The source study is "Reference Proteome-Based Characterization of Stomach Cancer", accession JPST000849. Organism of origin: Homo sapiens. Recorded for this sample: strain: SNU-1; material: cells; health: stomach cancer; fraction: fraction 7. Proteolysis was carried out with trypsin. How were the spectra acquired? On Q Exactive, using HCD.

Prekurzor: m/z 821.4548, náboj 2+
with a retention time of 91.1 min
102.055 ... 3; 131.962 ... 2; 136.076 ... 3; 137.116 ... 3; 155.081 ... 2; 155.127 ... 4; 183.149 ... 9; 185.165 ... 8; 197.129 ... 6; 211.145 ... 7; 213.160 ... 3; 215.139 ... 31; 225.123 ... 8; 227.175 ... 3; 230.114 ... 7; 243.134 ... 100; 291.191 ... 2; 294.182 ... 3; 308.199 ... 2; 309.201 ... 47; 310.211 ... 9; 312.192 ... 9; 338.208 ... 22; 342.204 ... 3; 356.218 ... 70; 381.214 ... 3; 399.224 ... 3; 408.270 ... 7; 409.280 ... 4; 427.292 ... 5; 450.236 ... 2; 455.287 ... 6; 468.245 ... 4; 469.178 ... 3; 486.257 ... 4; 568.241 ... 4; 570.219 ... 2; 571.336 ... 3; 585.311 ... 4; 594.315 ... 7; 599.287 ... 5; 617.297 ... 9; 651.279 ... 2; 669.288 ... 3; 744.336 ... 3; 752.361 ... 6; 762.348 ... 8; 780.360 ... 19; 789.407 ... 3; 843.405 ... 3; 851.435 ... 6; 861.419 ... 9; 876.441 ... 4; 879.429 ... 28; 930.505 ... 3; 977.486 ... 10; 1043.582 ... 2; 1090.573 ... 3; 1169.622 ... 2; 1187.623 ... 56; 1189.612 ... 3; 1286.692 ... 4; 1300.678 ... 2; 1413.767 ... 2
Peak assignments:
155.127  y1 +K[Label:13C(6)15N(2)]
309.201  y3 +PG
408.270  y4 +V
571.336  y5 +Y
789.407  y7 +SM
876.441  y8 +S
977.486  y9 +T
1090.573  y10 +L
1187.623  y11 +P
594.315  y11^2+
1286.692  y12 +V
243.134  b2 +EL
356.218  b3 +L
455.287  b4 +V
137.116  y1-H2O
291.191  y3-H2O
1169.622  y11-H2O
585.311  y11-H2O^2+
225.123  b2-H2O
338.208  b3-H2O
102.055  a1
215.139  a2
427.292  a4
155.081  int PG
183.149  int PL-CO
185.165  int LV-CO
197.129  int VP
211.145  int PL
213.160  int LV
227.175  int LL
294.182  int PLT-H2O
310.211  int LVP
312.192  int PLT
399.224  int PLTS
469.178  int SSMY
486.257  int PLTSS
617.297  int PLTSSM
136.076  imm(Y)
Best hit: ELLVPLTSSMYVPGK[Label:13C(6)15N(2)] (confidence 0.99)
Formula: C69[13C]6H124N14[15N]2O22S
Theoretical neutral mass: 1640.8939 Da
Bond coverage: 11 of 14
Protein match: Prefoldin subunit 5 (PFDN5, Q99471)
Residues: 61-75
Measured neutral mass: 1640.895 Da